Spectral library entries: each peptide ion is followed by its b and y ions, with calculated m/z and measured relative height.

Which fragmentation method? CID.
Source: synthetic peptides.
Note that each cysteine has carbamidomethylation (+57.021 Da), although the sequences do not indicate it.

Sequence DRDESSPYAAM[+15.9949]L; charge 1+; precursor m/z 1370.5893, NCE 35
```text
(387.162 | 2) b3
(516.205 | 5) b4
(584.275 | 1) y5
(603.237 | 4) b5
(681.328 | 2) y6
(690.269 | 4) b6
(768.360 | 1) y7
(787.322 | 2) b7
(950.385 | 2) b8
(984.434 | 1) y9
(1021.422 | 7) b9
(1092.459 | 4) b10
(1099.461 | 1) y10
(1239.495 | 9) b11
(1255.562 | 100) y11
```

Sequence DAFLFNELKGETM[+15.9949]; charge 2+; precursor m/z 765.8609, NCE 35
```text
(267.101 | 37) y2
(334.140 | 22) b3
(396.144 | 2) y3
(412.197 | 3) y7++
(447.224 | 20) b4
(453.165 | 34) y4
(469.218 | 2) y8++
(542.753 | 3) y9++
(568.293 | 3) b10++
(581.260 | 48) y5
(594.292 | 21) b5
(599.295 | 16) y10++
(672.829 | 36) y11++
(683.338 | 24) b12++
(694.344 | 41) y6
(708.335 | 39) b6
(708.347 | 39) y12++
(823.387 | 16) y7
(837.378 | 18) b7
(937.430 | 53) y8
(950.462 | 46) b8
(1078.557 | 40) b9
(1084.498 | 63) y9
(1135.578 | 4) b10
(1197.582 | 17) y10
(1264.621 | 100) b11
(1344.650 | 1) y11
(1365.668 | 35) b12
```

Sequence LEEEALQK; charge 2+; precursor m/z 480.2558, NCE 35
```text
(147.113 | 1) y1
(230.150 | 1) y4++
(243.134 | 39) b2
(275.171 | 2) y2
(359.193 | 1) y6++
(372.177 | 4) b3
(388.255 | 4) y3
(423.714 | 1) y7++
(459.293 | 6) y4
(501.219 | 2) b4
(572.256 | 2) b5
(588.335 | 13) y5
(685.340 | 3) b6
(717.378 | 100) y6
(813.399 | 5) b7
(846.420 | 8) y7
```

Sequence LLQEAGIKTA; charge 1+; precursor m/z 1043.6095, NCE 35
```text
(319.198 | 3) y3
(355.234 | 5) b3
(432.282 | 4) y4
(484.277 | 10) b4
(489.303 | 12) y5
(555.314 | 4) b5
(560.340 | 15) y6
(612.335 | 33) b6
(689.383 | 6) y7
(725.419 | 50) b7
(817.441 | 6) y8
(853.514 | 8) b8
(930.525 | 2) y9
(954.562 | 100) b9
```

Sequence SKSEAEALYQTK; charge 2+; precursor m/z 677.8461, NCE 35
```text
(216.134 | 12) b2
(248.160 | 5) y2
(303.166 | 4) b3
(352.167 | 1) b7++
(362.205 | 1) y6++
(376.219 | 6) y3
(432.209 | 5) b4
(462.245 | 1) y8++
(490.240 | 1) b9++
(503.246 | 6) b5
(539.282 | 32) y4
(554.269 | 1) b10++
(570.283 | 1) y10++
(604.793 | 2) b11++
(632.289 | 12) b6
(634.330 | 11) y11++
(652.366 | 19) y5
(703.326 | 8) b7
(723.404 | 34) y6
(816.410 | 21) b8
(852.446 | 33) y7
(923.483 | 33) y8
(979.473 | 11) b9
(1052.526 | 24) y9
(1107.532 | 10) b10
(1139.558 | 100) y10
(1208.579 | 6) b11
(1267.653 | 1) y11
```

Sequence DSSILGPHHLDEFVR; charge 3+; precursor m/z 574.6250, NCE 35
```text
(175.119 | 1) y1
(203.066 | 3) b2
(211.132 | 1) y3++
(274.187 | 1) y2
(275.653 | 1) y4++
(290.098 | 4) b3
(389.708 | 1) y6++
(403.182 | 8) b4
(404.203 | 1) b8++
(421.256 | 1) y3
(458.238 | 4) y7++
(472.733 | 1) b9++
(516.266 | 8) b5
(526.767 | 13) y8++
(529.275 | 2) b10++
(550.298 | 4) y4
(586.788 | 2) b11++
(603.804 | 89) y10++
(651.310 | 1) b12++
(660.346 | 100) y11++
(665.325 | 3) y5
(716.888 | 20) y12++
(724.844 | 1) b13++
(760.404 | 36) y13++
(774.378 | 1) b14++
(778.409 | 2) y6
(803.920 | 1) y14++
(807.400 | 1) b8
(915.468 | 4) y7
(944.458 | 1) b9
(1052.527 | 1) y8
```